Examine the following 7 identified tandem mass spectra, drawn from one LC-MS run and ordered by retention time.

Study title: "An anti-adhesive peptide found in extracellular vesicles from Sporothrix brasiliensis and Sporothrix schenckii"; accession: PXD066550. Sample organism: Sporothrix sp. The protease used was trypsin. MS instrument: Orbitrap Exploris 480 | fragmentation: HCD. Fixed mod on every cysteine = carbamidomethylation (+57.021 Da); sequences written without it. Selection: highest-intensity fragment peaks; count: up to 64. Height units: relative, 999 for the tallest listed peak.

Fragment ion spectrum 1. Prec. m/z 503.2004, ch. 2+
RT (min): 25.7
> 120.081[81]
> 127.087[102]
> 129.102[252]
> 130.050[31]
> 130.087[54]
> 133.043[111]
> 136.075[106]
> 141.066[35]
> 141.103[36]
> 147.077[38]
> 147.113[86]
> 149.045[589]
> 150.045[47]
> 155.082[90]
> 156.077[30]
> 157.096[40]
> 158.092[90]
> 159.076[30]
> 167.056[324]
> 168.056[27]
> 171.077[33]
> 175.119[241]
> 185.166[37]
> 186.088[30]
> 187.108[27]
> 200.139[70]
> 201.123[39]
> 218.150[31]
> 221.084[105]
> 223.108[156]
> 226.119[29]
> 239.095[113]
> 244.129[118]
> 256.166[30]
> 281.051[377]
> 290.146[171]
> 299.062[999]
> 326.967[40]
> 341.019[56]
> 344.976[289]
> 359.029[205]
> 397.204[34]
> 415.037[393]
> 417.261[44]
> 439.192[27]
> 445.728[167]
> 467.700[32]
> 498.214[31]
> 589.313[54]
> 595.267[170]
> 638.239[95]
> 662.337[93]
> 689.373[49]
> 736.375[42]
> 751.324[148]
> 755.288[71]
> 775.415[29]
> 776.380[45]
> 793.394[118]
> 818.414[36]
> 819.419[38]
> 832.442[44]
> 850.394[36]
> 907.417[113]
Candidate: SYCPYCR, probability 0.90
Modifications: only the fixed ones | Molecular formula: C42H60N12O13S2 | Matched intensity: 13% | Order taken from the database: S1-Y2, Y5-C6
Peak identities:
> 120.081[81] [?]
> 127.087[102] [?]
> 129.102[252] [?]
> 130.050[31] [?]
> 130.087[54] [?]
> 133.043[111] [imm C(cam)]
> 136.075[106] [imm Y]
> 141.066[35] [?]
> 141.103[36] [?]
> 147.077[38] [?]
> 147.113[86] [?]
> 149.045[589] [?]
> 150.045[47] [?]
> 155.082[90] [?]
> 156.077[30] [?]
> 157.096[40] [?]
> 158.092[90] [y1-NH3]
> 159.076[30] [?]
> 167.056[324] [?]
> 168.056[27] [?]
> 171.077[33] [?]
> 175.119[241] [y1]
> 185.166[37] [?]
> 186.088[30] [?]
> 187.108[27] [?]
> 200.139[70] [?]
> 201.123[39] [?]
> 218.150[31] [?]
> 221.084[105] [?]
> 223.108[156] [a2]
> 226.119[29] [?]
> 239.095[113] [?]
> 244.129[118] [?]
> 256.166[30] [?]
> 281.051[377] [?]
> 290.146[171] [?]
> 299.062[999] [?]
> 326.967[40] [?]
> 341.019[56] [?]
> 344.976[289] [?]
> 359.029[205] [?]
> 397.204[34] [?]
> 415.037[393] [?]
> 417.261[44] [?]
> 439.192[27] [?]
> 445.728[167] [?]
> 467.700[32] [?]
> 498.214[31] [y3]
> 589.313[54] [?]
> 595.267[170] [y4]
> 638.239[95] [?]
> 662.337[93] [?]
> 689.373[49] [?]
> 736.375[42] [?]
> 751.324[148] [?]
> 755.288[71] [y5]
> 775.415[29] [?]
> 776.380[45] [?]
> 793.394[118] [?]
> 818.414[36] [?]
> 819.419[38] [?]
> 832.442[44] [?]
> 850.394[36] [?]
> 907.417[113] [?]

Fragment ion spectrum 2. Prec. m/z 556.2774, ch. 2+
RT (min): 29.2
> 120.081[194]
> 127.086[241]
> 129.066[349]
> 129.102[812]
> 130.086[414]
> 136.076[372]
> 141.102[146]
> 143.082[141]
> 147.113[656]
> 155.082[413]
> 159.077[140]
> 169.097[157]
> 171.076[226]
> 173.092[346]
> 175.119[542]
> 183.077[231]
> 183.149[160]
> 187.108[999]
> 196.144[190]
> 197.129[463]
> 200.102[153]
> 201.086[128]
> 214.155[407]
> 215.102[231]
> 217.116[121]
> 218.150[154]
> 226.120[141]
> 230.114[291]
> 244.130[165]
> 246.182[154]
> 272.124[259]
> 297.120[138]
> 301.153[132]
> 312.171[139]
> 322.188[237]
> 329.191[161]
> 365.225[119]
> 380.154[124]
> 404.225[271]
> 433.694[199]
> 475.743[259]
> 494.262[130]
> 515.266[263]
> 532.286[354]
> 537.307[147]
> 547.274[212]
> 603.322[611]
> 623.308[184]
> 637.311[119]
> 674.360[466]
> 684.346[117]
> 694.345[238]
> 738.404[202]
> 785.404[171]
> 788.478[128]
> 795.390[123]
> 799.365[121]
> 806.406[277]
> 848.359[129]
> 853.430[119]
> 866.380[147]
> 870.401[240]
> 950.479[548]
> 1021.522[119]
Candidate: QIADM[+15.9949]GAYVK, probability 0.99
Modifications: oxidation on M5 | Molecular formula: C48H78N12O16S | Matched intensity: 26% | Order taken from the database: Q1-I2, G6-Y8
Peak identities:
> 120.081[194] [?]
> 127.086[241] [?]
> 129.066[349] [?]
> 129.102[812] [y1-H2O]
> 130.086[414] [y1-NH3]
> 136.076[372] [imm Y]
> 141.102[146] [?]
> 143.082[141] [?]
> 147.113[656] [y1]
> 155.082[413] [?]
> 159.077[140] [?]
> 169.097[157] [?]
> 171.076[226] [?]
> 173.092[346] [?]
> 175.119[542] [?]
> 183.077[231] [?]
> 183.149[160] [?]
> 187.108[999] [?]
> 196.144[190] [?]
> 197.129[463] [?]
> 200.102[153] [?]
> 201.086[128] [?]
> 214.155[407] [a2]
> 215.102[231] [?]
> 217.116[121] [?]
> 218.150[154] [?]
> 226.120[141] [?]
> 230.114[291] [?]
> 244.130[165] [?]
> 246.182[154] [y2]
> 272.124[259] [?]
> 297.120[138] [?]
> 301.153[132] [?]
> 312.171[139] [?]
> 322.188[237] [?]
> 329.191[161] [?]
> 365.225[119] [?]
> 380.154[124] [?]
> 404.225[271] [?]
> 433.694[199] [?]
> 475.743[259] [?]
> 494.262[130] [?]
> 515.266[263] [?]
> 532.286[354] [?]
> 537.307[147] [y5]
> 547.274[212] [precursor-H2O(2+)]
> 603.322[611] [?]
> 623.308[184] [?]
> 637.311[119] [?]
> 674.360[466] [?]
> 684.346[117] [y6]
> 694.345[238] [?]
> 738.404[202] [?]
> 785.404[171] [?]
> 788.478[128] [?]
> 795.390[123] [?]
> 799.365[121] [y7]
> 806.406[277] [y8-CH4SO]
> 848.359[129] [b8-H2O]
> 853.430[119] [?]
> 866.380[147] [b8]
> 870.401[240] [y8]
> 950.479[548] [?]
> 1021.522[119] [?]

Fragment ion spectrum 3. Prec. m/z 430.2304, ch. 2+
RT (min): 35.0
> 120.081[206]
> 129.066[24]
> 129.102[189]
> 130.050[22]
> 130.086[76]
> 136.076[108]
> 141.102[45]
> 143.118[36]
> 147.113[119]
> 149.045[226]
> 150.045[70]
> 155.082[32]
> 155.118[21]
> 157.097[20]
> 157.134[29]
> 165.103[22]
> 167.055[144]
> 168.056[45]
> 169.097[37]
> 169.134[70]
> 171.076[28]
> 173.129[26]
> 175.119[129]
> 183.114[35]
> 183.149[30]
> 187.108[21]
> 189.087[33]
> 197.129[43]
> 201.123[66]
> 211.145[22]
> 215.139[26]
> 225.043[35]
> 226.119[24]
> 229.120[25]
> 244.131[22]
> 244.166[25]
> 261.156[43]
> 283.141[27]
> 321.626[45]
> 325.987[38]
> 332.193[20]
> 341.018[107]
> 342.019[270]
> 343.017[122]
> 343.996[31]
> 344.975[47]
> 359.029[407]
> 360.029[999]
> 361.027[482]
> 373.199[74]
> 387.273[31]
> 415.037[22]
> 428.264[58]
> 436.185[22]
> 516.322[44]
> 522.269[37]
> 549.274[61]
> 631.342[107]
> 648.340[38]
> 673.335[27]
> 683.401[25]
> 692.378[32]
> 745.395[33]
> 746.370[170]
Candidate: LDDELVR, probability 0.90
Modifications: none | Molecular formula: C36H62N10O14 | Matched intensity: 10% | Order taken from the database: L5-V6
Peak identities:
> 120.081[206] [?]
> 129.066[24] [?]
> 129.102[189] [?]
> 130.050[22] [?]
> 130.086[76] [?]
> 136.076[108] [?]
> 141.102[45] [?]
> 143.118[36] [?]
> 147.113[119] [?]
> 149.045[226] [?]
> 150.045[70] [?]
> 155.082[32] [?]
> 155.118[21] [?]
> 157.097[20] [?]
> 157.134[29] [?]
> 165.103[22] [?]
> 167.055[144] [?]
> 168.056[45] [?]
> 169.097[37] [?]
> 169.134[70] [?]
> 171.076[28] [?]
> 173.129[26] [?]
> 175.119[129] [y1]
> 183.114[35] [?]
> 183.149[30] [?]
> 187.108[21] [?]
> 189.087[33] [?]
> 197.129[43] [?]
> 201.123[66] [a2]
> 211.145[22] [?]
> 215.139[26] [?]
> 225.043[35] [?]
> 226.119[24] [?]
> 229.120[25] [b2]
> 244.131[22] [?]
> 244.166[25] [?]
> 261.156[43] [?]
> 283.141[27] [?]
> 321.626[45] [?]
> 325.987[38] [?]
> 332.193[20] [?]
> 341.018[107] [?]
> 342.019[270] [?]
> 343.017[122] [?]
> 343.996[31] [?]
> 344.975[47] [?]
> 359.029[407] [?]
> 360.029[999] [?]
> 361.027[482] [?]
> 373.199[74] [?]
> 387.273[31] [y3]
> 415.037[22] [?]
> 428.264[58] [?]
> 436.185[22] [?]
> 516.322[44] [y4]
> 522.269[37] [?]
> 549.274[61] [?]
> 631.342[107] [y5]
> 648.340[38] [?]
> 673.335[27] [?]
> 683.401[25] [?]
> 692.378[32] [?]
> 745.395[33] [?]
> 746.370[170] [y6]

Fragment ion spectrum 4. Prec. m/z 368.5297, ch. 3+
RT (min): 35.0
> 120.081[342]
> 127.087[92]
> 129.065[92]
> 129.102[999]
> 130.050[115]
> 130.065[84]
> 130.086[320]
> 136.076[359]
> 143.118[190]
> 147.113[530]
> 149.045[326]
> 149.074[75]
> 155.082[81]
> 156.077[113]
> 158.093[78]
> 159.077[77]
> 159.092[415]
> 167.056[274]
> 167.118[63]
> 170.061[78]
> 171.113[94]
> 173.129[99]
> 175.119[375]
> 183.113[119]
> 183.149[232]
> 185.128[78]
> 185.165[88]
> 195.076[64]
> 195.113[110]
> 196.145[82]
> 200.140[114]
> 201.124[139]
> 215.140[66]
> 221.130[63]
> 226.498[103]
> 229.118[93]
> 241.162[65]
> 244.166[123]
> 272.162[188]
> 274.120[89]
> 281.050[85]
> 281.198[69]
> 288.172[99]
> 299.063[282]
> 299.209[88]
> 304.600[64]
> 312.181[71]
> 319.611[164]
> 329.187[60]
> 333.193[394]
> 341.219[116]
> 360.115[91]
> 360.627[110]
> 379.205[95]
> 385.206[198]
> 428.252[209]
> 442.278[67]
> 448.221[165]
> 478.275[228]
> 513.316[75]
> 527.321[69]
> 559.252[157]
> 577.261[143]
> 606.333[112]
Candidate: AKVEVEDWK, probability 0.99
Modifications: none | Molecular formula: C50H78N12O16 | Matched intensity: 37% | Order taken from the database: A1-K2
Peak identities:
> 120.081[342] [?]
> 127.087[92] [?]
> 129.065[92] [?]
> 129.102[999] [y1-H2O]
> 130.050[115] [?]
> 130.065[84] [?]
> 130.086[320] [y1-NH3]
> 136.076[359] [?]
> 143.118[190] [?]
> 147.113[530] [y1]
> 149.045[326] [?]
> 149.074[75] [?]
> 155.082[81] [?]
> 156.077[113] [?]
> 158.093[78] [?]
> 159.077[77] [?]
> 159.092[415] [imm W]
> 167.056[274] [?]
> 167.118[63] [?]
> 170.061[78] [?]
> 171.113[94] [?]
> 173.129[99] [?]
> 175.119[375] [?]
> 183.113[119] [b2-NH3]
> 183.149[232] [?]
> 185.128[78] [?]
> 185.165[88] [?]
> 195.076[64] [?]
> 195.113[110] [?]
> 196.145[82] [?]
> 200.140[114] [b2]
> 201.124[139] [?]
> 215.140[66] [?]
> 221.130[63] [?]
> 226.498[103] [?]
> 229.118[93] [?]
> 241.162[65] [?]
> 244.166[123] [?]
> 272.162[188] [?]
> 274.120[89] [?]
> 281.050[85] [?]
> 281.198[69] [b3-H2O]
> 288.172[99] [?]
> 299.063[282] [?]
> 299.209[88] [b3]
> 304.600[64] [?]
> 312.181[71] [?]
> 319.611[164] [?]
> 329.187[60] [?]
> 333.193[394] [y2]
> 341.219[116] [?]
> 360.115[91] [?]
> 360.627[110] [?]
> 379.205[95] [?]
> 385.206[198] [?]
> 428.252[209] [b4]
> 442.278[67] [?]
> 448.221[165] [y3]
> 478.275[228] [?]
> 513.316[75] [?]
> 527.321[69] [b5]
> 559.252[157] [y4-H2O]
> 577.261[143] [y4]
> 606.333[112] [?]

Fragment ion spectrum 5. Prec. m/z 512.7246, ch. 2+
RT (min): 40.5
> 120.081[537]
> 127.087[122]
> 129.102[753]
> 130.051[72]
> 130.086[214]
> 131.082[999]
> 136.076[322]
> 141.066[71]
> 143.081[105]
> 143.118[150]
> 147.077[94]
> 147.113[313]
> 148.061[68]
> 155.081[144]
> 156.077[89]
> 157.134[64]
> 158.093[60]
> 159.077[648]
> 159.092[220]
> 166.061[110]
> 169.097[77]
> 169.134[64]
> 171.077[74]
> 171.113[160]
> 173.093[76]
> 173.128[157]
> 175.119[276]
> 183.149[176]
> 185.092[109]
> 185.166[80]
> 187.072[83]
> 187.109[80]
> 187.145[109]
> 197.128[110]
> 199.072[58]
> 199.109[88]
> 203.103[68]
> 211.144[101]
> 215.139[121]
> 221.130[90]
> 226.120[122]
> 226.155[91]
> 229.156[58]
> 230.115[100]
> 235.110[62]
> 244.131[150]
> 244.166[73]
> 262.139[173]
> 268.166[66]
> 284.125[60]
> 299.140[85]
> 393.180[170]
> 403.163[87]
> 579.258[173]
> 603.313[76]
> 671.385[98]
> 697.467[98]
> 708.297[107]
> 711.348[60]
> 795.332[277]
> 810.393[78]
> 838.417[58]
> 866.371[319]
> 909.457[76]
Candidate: SAASEWMDK, probability 0.99
Modifications: none | Molecular formula: C43H65N11O16S | Matched intensity: 49% | Order taken from the database: S1-A2
Peak identities:
> 120.081[537] [?]
> 127.087[122] [?]
> 129.102[753] [y1-H2O]
> 130.051[72] [?]
> 130.086[214] [y1-NH3]
> 131.082[999] [a2]
> 136.076[322] [?]
> 141.066[71] [b2-H2O]
> 143.081[105] [int. AA]
> 143.118[150] [?]
> 147.077[94] [?]
> 147.113[313] [y1]
> 148.061[68] [?]
> 155.081[144] [?]
> 156.077[89] [?]
> 157.134[64] [?]
> 158.093[60] [?]
> 159.077[648] [b2]
> 159.092[220] [imm W]
> 166.061[110] [?]
> 169.097[77] [?]
> 169.134[64] [?]
> 171.077[74] [?]
> 171.113[160] [?]
> 173.093[76] [?]
> 173.128[157] [?]
> 175.119[276] [?]
> 183.149[176] [?]
> 185.092[109] [?]
> 185.166[80] [?]
> 187.072[83] [?]
> 187.109[80] [?]
> 187.145[109] [?]
> 197.128[110] [?]
> 199.072[58] [?]
> 199.109[88] [?]
> 203.103[68] [?]
> 211.144[101] [?]
> 215.139[121] [?]
> 221.130[90] [?]
> 226.120[122] [?]
> 226.155[91] [?]
> 229.156[58] [?]
> 230.115[100] [b3]
> 235.110[62] [?]
> 244.131[150] [y2-H2O]
> 244.166[73] [?]
> 262.139[173] [y2]
> 268.166[66] [?]
> 284.125[60] [?]
> 299.140[85] [?]
> 393.180[170] [y3]
> 403.163[87] [int. SEW]
> 579.258[173] [y4]
> 603.313[76] [?]
> 671.385[98] [?]
> 697.467[98] [?]
> 708.297[107] [y5]
> 711.348[60] [?]
> 795.332[277] [y6]
> 810.393[78] [?]
> 838.417[58] [?]
> 866.371[319] [y7]
> 909.457[76] [?]

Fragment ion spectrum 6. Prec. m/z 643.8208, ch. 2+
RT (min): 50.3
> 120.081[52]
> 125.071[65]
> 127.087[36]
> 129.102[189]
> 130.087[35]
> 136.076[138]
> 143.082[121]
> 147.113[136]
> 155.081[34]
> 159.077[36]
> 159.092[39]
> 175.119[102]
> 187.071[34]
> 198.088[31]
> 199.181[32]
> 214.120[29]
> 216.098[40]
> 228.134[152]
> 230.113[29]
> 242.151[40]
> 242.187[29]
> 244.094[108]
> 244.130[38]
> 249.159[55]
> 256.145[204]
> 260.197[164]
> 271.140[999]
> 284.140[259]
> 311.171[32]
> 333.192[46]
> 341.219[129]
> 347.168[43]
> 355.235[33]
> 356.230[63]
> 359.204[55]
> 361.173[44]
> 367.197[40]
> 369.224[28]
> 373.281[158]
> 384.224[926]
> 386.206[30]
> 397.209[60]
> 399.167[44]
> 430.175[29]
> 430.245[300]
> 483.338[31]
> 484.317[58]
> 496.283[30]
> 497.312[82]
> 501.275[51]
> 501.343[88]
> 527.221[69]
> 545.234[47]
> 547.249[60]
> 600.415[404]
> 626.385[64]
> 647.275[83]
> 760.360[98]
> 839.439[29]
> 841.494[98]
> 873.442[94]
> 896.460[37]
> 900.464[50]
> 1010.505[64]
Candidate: GEGGLLLNADGDR, probability 0.90
Modifications: none | Molecular formula: C52H87N17O21 | Matched intensity: 9% | Order taken from the database: G1-E2, G4-L5, N8-D10, G11-D12
Peak identities:
> 120.081[52] [?]
> 125.071[65] [?]
> 127.087[36] [?]
> 129.102[189] [?]
> 130.087[35] [?]
> 136.076[138] [?]
> 143.082[121] [?]
> 147.113[136] [?]
> 155.081[34] [?]
> 159.077[36] [a2]
> 159.092[39] [?]
> 175.119[102] [y1]
> 187.071[34] [b2]
> 198.088[31] [?]
> 199.181[32] [?]
> 214.120[29] [?]
> 216.098[40] [a3]
> 228.134[152] [?]
> 230.113[29] [?]
> 242.151[40] [?]
> 242.187[29] [?]
> 244.094[108] [b3]
> 244.130[38] [?]
> 249.159[55] [?]
> 256.145[204] [?]
> 260.197[164] [?]
> 271.140[999] [?]
> 284.140[259] [?]
> 311.171[32] [?]
> 333.192[46] [?]
> 341.219[129] [?]
> 347.168[43] [y3]
> 355.235[33] [?]
> 356.230[63] [?]
> 359.204[55] [?]
> 361.173[44] [?]
> 367.197[40] [?]
> 369.224[28] [?]
> 373.281[158] [?]
> 384.224[926] [?]
> 386.206[30] [?]
> 397.209[60] [?]
> 399.167[44] [?]
> 430.175[29] [?]
> 430.245[300] [?]
> 483.338[31] [?]
> 484.317[58] [?]
> 496.283[30] [?]
> 497.312[82] [?]
> 501.275[51] [?]
> 501.343[88] [?]
> 527.221[69] [?]
> 545.234[47] [?]
> 547.249[60] [?]
> 600.415[404] [?]
> 626.385[64] [?]
> 647.275[83] [y6]
> 760.360[98] [y7]
> 839.439[29] [?]
> 841.494[98] [?]
> 873.442[94] [y8]
> 896.460[37] [?]
> 900.464[50] [?]
> 1010.505[64] [?]

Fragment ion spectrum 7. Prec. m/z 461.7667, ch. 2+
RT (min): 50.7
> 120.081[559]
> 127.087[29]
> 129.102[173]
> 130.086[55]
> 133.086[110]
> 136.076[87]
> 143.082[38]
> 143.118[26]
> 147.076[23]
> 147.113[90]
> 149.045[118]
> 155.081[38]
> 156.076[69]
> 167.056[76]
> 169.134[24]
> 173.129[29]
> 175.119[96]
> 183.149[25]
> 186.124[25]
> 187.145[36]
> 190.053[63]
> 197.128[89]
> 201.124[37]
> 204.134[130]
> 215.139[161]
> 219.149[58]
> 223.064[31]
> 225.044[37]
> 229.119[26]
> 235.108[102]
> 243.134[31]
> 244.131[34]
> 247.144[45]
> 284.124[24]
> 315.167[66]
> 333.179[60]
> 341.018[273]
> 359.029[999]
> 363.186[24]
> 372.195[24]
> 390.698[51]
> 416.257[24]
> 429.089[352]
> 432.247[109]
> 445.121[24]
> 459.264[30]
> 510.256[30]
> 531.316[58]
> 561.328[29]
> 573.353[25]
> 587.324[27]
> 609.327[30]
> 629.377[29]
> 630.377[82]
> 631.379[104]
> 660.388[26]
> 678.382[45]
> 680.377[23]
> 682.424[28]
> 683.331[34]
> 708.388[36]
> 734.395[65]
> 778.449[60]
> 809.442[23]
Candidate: LTVVFSEK, probability 0.99
Modifications: none | Molecular formula: C43H71N9O13 | Matched intensity: 24% | Order taken from the database: S6-E7
Peak identities:
> 120.081[559] [imm F]
> 127.087[29] [?]
> 129.102[173] [y1-H2O]
> 130.086[55] [y1-NH3]
> 133.086[110] [?]
> 136.076[87] [?]
> 143.082[38] [?]
> 143.118[26] [?]
> 147.076[23] [?]
> 147.113[90] [y1]
> 149.045[118] [?]
> 155.081[38] [?]
> 156.076[69] [?]
> 167.056[76] [?]
> 169.134[24] [?]
> 173.129[29] [?]
> 175.119[96] [?]
> 183.149[25] [?]
> 186.124[25] [?]
> 187.145[36] [a2]
> 190.053[63] [?]
> 197.128[89] [b2-H2O]
> 201.124[37] [?]
> 204.134[130] [?]
> 215.139[161] [b2]
> 219.149[58] [?]
> 223.064[31] [?]
> 225.044[37] [?]
> 229.119[26] [?]
> 235.108[102] [?]
> 243.134[31] [?]
> 244.131[34] [?]
> 247.144[45] [?]
> 284.124[24] [?]
> 315.167[66] [?]
> 333.179[60] [?]
> 341.018[273] [?]
> 359.029[999] [?]
> 363.186[24] [y3]
> 372.195[24] [?]
> 390.698[51] [?]
> 416.257[24] [?]
> 429.089[352] [?]
> 432.247[109] [?]
> 445.121[24] [?]
> 459.264[30] [?]
> 510.256[30] [y4]
> 531.316[58] [?]
> 561.328[29] [?]
> 573.353[25] [?]
> 587.324[27] [?]
> 609.327[30] [y5]
> 629.377[29] [?]
> 630.377[82] [?]
> 631.379[104] [?]
> 660.388[26] [?]
> 678.382[45] [?]
> 680.377[23] [?]
> 682.424[28] [?]
> 683.331[34] [?]
> 708.388[36] [y6]
> 734.395[65] [?]
> 778.449[60] [?]
> 809.442[23] [y7]